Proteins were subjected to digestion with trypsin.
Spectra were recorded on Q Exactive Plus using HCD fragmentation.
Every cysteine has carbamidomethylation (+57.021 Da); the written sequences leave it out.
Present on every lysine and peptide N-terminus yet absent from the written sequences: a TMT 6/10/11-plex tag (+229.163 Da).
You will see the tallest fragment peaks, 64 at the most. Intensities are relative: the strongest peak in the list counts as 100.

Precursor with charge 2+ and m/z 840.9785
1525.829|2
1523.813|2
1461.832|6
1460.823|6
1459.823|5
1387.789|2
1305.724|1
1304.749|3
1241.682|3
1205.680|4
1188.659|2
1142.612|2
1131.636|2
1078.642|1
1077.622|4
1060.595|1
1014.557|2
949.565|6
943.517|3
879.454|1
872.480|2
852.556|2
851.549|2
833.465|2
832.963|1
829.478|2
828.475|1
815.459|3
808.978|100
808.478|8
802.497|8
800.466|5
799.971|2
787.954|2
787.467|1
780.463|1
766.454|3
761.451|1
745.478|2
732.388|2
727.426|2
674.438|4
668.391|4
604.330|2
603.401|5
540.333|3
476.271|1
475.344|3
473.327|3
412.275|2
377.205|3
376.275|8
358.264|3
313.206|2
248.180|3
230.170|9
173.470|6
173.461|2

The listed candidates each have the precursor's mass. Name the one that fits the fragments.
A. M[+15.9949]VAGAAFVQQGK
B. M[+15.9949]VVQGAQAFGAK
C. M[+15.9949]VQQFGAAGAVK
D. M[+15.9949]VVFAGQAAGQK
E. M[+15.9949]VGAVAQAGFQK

Chosen: C (M[+15.9949]VQQFGAAGAVK). Compare the matched b and y ions: 7 for A, 5 for B, 15 for C, 5 for D and 7 for E.

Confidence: 99%
Assignments:
- tag ion, 230.170
- y1-18, 358.264
- y1, 376.275
- b1, 377.205
- b2-64, 412.275
- y2, 475.344
- b2, 476.271
- b3-64, 540.333
- y4, 603.401
- b3, 604.330
- b4-64, 668.391
- y5, 674.438
- b4, 732.388
- y6, 745.478
- y7, 802.497
- parent-64^2, 808.978
- b5-64, 815.459
- b6-64, 872.480
- b5, 879.454
- b7-64, 943.517
- y8, 949.565
- b8-64, 1014.557
- y9-17, 1060.595
- y9, 1077.622
- b10-64, 1142.612
- y10-17, 1188.659
- y10, 1205.680
- b11-64, 1241.682
- y11, 1304.749